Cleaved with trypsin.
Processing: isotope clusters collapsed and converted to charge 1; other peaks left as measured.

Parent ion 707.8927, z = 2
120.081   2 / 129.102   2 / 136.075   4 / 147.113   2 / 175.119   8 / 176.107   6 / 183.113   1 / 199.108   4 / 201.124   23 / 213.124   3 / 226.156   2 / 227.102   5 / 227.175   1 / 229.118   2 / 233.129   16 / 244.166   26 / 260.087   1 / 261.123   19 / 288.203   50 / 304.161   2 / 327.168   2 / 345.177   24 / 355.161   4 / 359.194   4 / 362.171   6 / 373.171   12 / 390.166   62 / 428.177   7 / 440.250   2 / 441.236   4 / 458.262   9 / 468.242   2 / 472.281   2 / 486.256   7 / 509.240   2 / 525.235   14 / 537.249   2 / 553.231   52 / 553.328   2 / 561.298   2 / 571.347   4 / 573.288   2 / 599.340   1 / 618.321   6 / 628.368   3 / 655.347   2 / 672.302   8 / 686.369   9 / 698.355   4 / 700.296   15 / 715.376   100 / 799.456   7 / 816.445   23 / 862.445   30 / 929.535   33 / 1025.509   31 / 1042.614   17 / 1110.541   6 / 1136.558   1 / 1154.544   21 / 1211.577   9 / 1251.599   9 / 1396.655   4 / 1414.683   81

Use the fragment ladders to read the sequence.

Precursor at m/z 707.8927 and 2+, hence neutral mass 1413.771 Da.

y series | from C-terminus | start H2O + H+ (19.018):
y1 147.113: +128.095 = K
y2 244.166: +97.053 = P
y3 359.194: +115.028 = D
y4 472.281: +113.087 = L/I
y5 571.347: +99.066 = V
y6 628.368: +57.021 = G
y8 816.445: +188.077 = a gap that fits G + M, or S + T (order open)
y9 929.535: +113.090 = L/I
y10 1042.614: +113.079 = L/I
Delta mass, final y ion to intact peptide (MH+): 372.16 = possibly W + W

For the b series, read from the N-terminus and start from a proton (1.007):
b 260.087: +259.080 = a gap that fits C(+57.02) + V, or M + Q (order open)
b 373.171: +113.084 = L/I
b 486.256: +113.085 = L/I
b 599.340: +113.084 = L/I

Putting the steps together: <259.080>LLL<188.077>GVLDPK. This is not a full sequence. Leu and Ile weigh the same, so both are written L.

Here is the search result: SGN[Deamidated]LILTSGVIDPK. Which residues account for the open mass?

SGN[Deamidated] accounts for the 259.080 gap (calc. 259.080).
TS accounts for the 188.077 gap (calc. 188.080).
Peptide mass: 1413.772 Da (calculated).

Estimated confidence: confident
Fragment ions: y1-18 at 129.102 | y1 at 147.113 | y2-18 at 226.156 | y2 at 244.166 | b3 at 260.087 | a4 at 345.177 | b4-18 at 355.161 | y3 at 359.194 | b4 at 373.171 | a5 at 458.262 | b5-18 at 468.242 | y4 at 472.281 | b5 at 486.256 | y5 at 571.347 | b6 at 599.340 | y6 at 628.368 | y8 at 816.445 | y9 at 929.535 | y10 at 1042.614